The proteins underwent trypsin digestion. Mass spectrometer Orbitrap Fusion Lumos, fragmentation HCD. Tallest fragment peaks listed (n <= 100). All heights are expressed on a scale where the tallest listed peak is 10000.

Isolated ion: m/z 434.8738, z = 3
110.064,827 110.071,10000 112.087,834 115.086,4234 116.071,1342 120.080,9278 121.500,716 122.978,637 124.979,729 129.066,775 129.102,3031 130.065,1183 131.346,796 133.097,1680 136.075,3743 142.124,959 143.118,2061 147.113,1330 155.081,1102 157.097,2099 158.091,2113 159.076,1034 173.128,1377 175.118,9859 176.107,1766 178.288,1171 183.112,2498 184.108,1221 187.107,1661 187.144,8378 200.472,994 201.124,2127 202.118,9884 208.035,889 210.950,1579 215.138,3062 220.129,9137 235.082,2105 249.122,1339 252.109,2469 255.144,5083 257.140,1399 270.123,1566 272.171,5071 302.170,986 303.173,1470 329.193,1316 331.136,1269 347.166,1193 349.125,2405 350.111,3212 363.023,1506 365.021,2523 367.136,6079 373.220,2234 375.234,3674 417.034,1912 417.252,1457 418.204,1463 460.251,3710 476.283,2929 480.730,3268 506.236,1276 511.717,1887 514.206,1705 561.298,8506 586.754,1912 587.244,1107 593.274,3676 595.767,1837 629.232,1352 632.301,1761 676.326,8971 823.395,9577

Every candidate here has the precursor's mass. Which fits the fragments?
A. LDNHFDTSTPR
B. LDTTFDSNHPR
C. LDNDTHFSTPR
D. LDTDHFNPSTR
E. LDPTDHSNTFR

Option A.

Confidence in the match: 99%
Annotation: 110.07 (imm H); 175.12 (y1); 823.40 (y7); 120.08 (imm F); 676.33 (y6); 561.30 (y5); 367.14 (internal DNH); 255.14 (y2-NH3); 272.17 (y2); 460.25 (y4); 480.73 (y8++); 373.22 (y3); 201.12 (a2); 158.09 (y1-NH3); 586.75 (y10-NH3++); 514.21 (internal DNHF); 112.09 (imm R-NH3)